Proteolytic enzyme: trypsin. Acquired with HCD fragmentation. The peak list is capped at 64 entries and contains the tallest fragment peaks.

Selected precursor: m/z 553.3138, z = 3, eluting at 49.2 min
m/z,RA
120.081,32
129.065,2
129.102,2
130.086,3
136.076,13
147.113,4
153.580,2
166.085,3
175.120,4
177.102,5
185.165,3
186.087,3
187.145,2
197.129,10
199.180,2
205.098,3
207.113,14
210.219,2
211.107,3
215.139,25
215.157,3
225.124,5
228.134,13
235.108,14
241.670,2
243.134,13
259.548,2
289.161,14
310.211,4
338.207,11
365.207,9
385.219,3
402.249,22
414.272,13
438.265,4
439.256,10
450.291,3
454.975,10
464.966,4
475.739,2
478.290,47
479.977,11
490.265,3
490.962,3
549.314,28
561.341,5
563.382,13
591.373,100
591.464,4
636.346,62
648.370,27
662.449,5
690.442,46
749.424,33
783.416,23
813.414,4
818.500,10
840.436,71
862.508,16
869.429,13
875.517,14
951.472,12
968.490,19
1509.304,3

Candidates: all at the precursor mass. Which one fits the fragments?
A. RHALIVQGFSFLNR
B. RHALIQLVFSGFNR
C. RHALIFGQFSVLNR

The answer is A. Series b and y, matched ions: 15 for A, 5 for B and 6 for C.

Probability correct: 0.99
Marked peaks: 591.373 -> b(5) | 840.436 -> y(7) | 636.346 -> y(5) | 478.290 -> b(4) | 690.442 -> b(6) | 120.081 -> immonium F | 549.314 -> y(4) | 783.416 -> y(6) | 402.249 -> y(3) | 968.490 -> y(8) | 289.161 -> y(2) | 875.517 -> b(8) | 235.108 -> internal FS | 207.113 -> internal FS-CO | 228.134 -> internal VQ | 563.382 -> a(5) | 951.472 -> y(8)-NH3 | 818.500 -> b(7) | 365.207 -> b(3) | 662.449 -> a(6) | 177.102 -> internal GF-CO | 438.265 -> b(8)^2 | 175.120 -> y(1) | 450.291 -> a(4) | 385.219 -> y(3)-NH3 | 205.098 -> internal GF | 186.087 -> internal QG | 475.739 -> y(8)-H2O^2